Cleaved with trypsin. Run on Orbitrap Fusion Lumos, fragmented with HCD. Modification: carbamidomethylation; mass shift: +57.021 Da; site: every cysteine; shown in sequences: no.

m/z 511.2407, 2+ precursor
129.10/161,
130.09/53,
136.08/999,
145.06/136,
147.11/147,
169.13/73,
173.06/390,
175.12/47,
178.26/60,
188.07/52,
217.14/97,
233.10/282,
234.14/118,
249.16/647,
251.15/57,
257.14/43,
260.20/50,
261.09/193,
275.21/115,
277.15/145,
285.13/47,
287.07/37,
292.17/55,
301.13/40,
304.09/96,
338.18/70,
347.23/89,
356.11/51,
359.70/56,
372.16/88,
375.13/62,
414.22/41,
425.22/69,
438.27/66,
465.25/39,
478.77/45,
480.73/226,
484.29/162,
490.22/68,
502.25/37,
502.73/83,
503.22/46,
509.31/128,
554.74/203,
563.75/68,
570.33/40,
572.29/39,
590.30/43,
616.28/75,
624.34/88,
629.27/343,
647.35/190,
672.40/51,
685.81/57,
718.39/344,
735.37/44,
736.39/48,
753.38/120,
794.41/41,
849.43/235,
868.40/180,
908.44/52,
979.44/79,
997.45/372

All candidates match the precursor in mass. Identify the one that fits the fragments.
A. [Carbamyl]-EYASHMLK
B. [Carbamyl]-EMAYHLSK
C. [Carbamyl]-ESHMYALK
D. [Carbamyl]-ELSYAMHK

B, i.e. [Carbamyl]-EMAYHLSK. Series b and y, matched ions: 5 for A, 12 for B, 5 for C and 4 for D.

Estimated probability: 0.90
Matched peaks:
mz,ion
129.10,y1-H2O
130.09,y1-NH3
136.08,Y immonium
145.06,a1
147.11,y1
173.06,b1
234.14,y2
304.09,b2
338.18,int(HLS)
347.23,y3
359.70,y6++
372.16,int(AYH)
375.13,b3
425.22,y7++
484.29,y4
502.73,prec-NH3++
647.35,y5
718.39,y6
849.43,y7